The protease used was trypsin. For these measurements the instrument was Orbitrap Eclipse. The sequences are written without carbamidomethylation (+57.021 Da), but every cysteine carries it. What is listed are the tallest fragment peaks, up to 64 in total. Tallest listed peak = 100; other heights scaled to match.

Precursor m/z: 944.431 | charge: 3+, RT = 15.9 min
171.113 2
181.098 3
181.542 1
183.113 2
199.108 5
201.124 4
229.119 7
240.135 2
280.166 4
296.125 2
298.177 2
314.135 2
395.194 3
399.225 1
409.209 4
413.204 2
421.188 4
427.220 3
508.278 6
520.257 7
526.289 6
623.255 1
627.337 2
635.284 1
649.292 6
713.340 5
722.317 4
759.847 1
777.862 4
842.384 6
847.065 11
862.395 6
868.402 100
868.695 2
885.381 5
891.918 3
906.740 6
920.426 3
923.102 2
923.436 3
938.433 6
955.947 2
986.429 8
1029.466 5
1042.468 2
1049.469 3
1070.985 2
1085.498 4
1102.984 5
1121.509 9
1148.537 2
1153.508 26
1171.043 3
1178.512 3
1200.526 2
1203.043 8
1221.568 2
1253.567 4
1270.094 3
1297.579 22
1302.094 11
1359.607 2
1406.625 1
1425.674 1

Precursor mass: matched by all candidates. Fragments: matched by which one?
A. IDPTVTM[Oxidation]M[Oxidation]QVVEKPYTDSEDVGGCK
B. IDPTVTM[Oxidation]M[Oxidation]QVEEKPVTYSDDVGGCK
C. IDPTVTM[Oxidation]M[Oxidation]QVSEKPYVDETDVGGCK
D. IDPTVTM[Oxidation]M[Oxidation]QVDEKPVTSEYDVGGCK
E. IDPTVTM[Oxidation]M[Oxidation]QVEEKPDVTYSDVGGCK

Chosen: E (IDPTVTM[Oxidation]M[Oxidation]QVEEKPDVTYSDVGGCK).

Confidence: near certain
Annotated peaks: internal-PT-CO 171.113, internal-PT-H2O 181.098, internal-PT 199.108, a2 201.124, b2 229.119, internal-DPT-H2O 296.125, a3 298.177, internal-DPT 314.135, a4 399.225, b4-H2O 409.209, internal-DPTV 413.204, y4 421.188, b4 427.220, b5-H2O 508.278, y5 520.257, b5 526.289, b6 627.337, y6 635.284, y12(2+) 649.292, y13(2+) 713.340, y7 722.317, y14(2+) 777.862, y15(2+) 842.384, y23(3+) 868.402, y8 885.381, y16(2+) 891.918, y24(3+) 906.740, precursor-CH4SO(3+) 923.102, b16(2+) 923.436, precursor-H2O(3+) 938.433, y17(2+) 955.947, y9 986.429, y18(2+) 1029.466, b9 1049.469, y19-CH4SO(2+) 1070.985, y10 1085.498, y19(2+) 1102.984, y20-CH4SO(2+) 1121.509, b10 1148.537, y20(2+) 1153.508, y21-CH4SO(2+) 1171.043, y11 1200.526, y21(2+) 1203.043, y22-CH4SO(2+) 1221.568, y22(2+) 1253.567, y23-CH4SO(2+) 1270.094, y12 1297.579, y23(2+) 1302.094, y24(2+) 1359.607, b12 1406.625, y13 1425.674